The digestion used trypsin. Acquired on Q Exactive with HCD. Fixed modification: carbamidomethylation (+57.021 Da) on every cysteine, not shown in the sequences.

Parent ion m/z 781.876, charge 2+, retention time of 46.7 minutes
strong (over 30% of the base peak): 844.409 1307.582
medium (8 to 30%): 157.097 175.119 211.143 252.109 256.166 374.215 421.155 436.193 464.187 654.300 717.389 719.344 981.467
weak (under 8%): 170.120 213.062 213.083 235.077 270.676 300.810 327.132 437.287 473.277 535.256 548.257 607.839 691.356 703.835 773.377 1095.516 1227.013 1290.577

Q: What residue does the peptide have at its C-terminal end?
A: That is arginine (R).

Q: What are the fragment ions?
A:
y1+: 175.119
y4+: 374.215
y5+: 473.277
y8+: 844.409
y9+: 981.467
y10+: 1095.516
y10++: 548.257
y12+: 1307.582
y12++: 654.300
y13++: 703.835
b2+: 157.097
b3+: 256.166
b7+: 719.344
y12-NH3+: 1290.577
a7+: 691.356
precursor-NH3++: 773.377
internal-NH: 252.109
internal-PDN: 327.132
internal-PDNH: 464.187

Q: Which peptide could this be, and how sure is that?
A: GVVPDNHPNCVGAAR 99%

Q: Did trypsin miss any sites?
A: There are none.

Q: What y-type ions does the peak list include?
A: y1, y4, y5, y8, y9, y10, y12 and y13.

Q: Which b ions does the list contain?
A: b2, b3 and b7.

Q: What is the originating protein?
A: 2-hydroxyacyl-CoA lyase 1 (Hacl1, Q8CHM7), residues 255 to 269.